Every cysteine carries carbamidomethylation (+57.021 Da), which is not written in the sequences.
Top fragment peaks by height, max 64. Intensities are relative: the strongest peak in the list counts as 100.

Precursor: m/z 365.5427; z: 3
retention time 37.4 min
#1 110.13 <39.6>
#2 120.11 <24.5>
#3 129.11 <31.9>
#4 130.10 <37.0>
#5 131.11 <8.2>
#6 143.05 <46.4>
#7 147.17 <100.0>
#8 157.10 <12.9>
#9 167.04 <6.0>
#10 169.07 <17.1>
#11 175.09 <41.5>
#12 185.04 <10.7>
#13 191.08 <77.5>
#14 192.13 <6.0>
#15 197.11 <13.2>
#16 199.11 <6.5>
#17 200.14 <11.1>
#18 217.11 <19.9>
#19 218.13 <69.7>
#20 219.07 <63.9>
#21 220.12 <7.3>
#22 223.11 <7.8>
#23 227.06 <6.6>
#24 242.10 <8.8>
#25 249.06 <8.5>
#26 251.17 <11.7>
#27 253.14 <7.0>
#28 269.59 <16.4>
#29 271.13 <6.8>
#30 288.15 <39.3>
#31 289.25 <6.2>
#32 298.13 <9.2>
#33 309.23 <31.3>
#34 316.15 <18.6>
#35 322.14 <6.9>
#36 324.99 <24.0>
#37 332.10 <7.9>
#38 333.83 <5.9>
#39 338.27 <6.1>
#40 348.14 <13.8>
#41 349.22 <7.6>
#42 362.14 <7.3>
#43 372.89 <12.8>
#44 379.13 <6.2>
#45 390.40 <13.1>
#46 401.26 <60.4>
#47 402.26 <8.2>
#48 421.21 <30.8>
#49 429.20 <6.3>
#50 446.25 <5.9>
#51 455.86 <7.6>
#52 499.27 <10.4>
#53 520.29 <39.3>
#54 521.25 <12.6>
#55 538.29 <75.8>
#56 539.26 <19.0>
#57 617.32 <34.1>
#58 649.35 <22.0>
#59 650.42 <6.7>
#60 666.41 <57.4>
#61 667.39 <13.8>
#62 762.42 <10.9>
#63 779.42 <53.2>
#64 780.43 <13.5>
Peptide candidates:
- PSMLQHLLR (prob. 99%)
Backbone bonds with an ion: 8 of 8
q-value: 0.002
Protein match: Ryanodine receptor 1 (RYR1, P21817)
Position in protein: 2616-2624
Protein's organism: Homo sapiens
Neutral mass: 1093.606 Da
Stretches of unproven order: none
Fragment annotation: 175.09: y1 | 288.15: y2 | 401.26: y3 | 538.29: y4 | 269.59: y4(2+) | 666.41: y5 | 333.83: y5(2+) | 779.42: y6 | 390.40: y6(2+) | 455.86: y7(2+) | 499.27: y8(2+) | 185.04: b2 | 316.15: b3 | 429.20: b4 | 348.14: b6(2+) | 271.13: y2-NH3 | 649.35: y5-NH3 | 762.42: y6-NH3 | 167.04: b2-H2O | 298.13: b3-H2O | 157.10: a2 or y1-H2O | 110.13: immonium H | 402.26: y3 13C | 650.42: y5-NH3 13C | 667.39: y5 13C | 780.43: y6 13C

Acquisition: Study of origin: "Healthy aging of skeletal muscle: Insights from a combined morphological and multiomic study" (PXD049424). Sample origin: Homo sapiens. Sample details: material: skeletal muscle biopsy; clinical group: healthy (no neuromuscular disorder); extract: whole tissue protein lysate, tryptic digest. The peptides result from digestion with trypsin. Which instrument and fragmentation? Orbitrap Fusion Lumos and HCD. MS2 resolution: low (0.5 m/z tolerance).